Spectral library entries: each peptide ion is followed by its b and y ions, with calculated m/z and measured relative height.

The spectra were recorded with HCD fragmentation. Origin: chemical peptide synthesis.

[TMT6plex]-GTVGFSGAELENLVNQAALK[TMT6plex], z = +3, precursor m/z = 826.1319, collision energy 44
287.192	6	b1
376.276	100	y1
388.239	20	b2
487.308	30	b3
489.360	53	y2
543.348	3	y8 2+
544.329	46	b4
560.397	47	y3
631.434	33	y4
691.398	42	b5
759.493	7	y5
778.430	26	b6
835.451	53	b7
873.536	23	y6
906.488	46	b8
972.604	9	y7
1035.531	88	b9
1148.615	11	b10
1277.657	11	b11
1391.700	9	b12

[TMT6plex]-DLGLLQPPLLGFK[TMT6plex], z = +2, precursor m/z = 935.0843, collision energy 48
345.197	71	b1
376.276	28	y1
458.281	26	b2
515.303	100	b3
523.344	10	y2
580.366	22	y3
628.387	55	b4
693.450	12	y4
741.471	18	b5
806.534	3	y5
869.529	7	b6
903.586	10	y6
1000.639	6	y7

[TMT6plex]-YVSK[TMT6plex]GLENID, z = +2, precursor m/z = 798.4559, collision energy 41
134.045	1	y1
247.129	3	y2
393.234	90	b1
492.302	56	b2
497.310	42	b5 2+
553.852	41	b6 2+
579.334	27	b3
618.374	77	b7 2+
675.395	100	b8 2+
731.937	8	b9 2+
936.592	4	b4
993.613	9	b5
1017.578	10	y7
1104.610	21	y8
1106.697	4	b6
1203.678	12	y9
1235.740	3	b7
1349.783	7	b8

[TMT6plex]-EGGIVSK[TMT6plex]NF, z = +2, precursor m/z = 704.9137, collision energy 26
359.213	59	b1
416.234	16	b2
473.256	14	b3
565.353	63	b7 2+
586.340	59	b4
622.374	100	b8 2+
637.387	15	y3
685.408	63	b5
724.419	63	y4
772.440	22	b6
823.488	51	y5
936.572	12	y6
993.593	15	y7
1050.615	65	y8

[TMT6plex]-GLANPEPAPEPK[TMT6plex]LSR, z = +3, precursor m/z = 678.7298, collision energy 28
415.276	29	y5 2+
528.324	29	y7 2+
585.356	71	b4
612.369	100	y9 2+
811.451	43	b6

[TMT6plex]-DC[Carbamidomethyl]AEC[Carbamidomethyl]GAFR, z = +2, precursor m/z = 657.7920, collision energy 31
175.119	70	y1
322.187	7	y2
345.197	68	b1
393.224	3	y3
450.246	10	y4
505.228	19	b2
576.265	20	b3
610.277	67	y5
705.307	78	b4
739.319	12	y6
810.356	20	y7
865.338	21	b5
922.360	37	b6
970.387	81	y8
993.397	100	b7
1140.465	49	b8

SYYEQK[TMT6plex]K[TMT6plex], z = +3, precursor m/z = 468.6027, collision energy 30
251.103	10	b2
367.270	11	y2 2+
376.276	13	y1
414.166	1	b3
431.300	38	y3 2+
495.821	49	y4 2+
577.353	100	y5 2+
658.884	1	y6 2+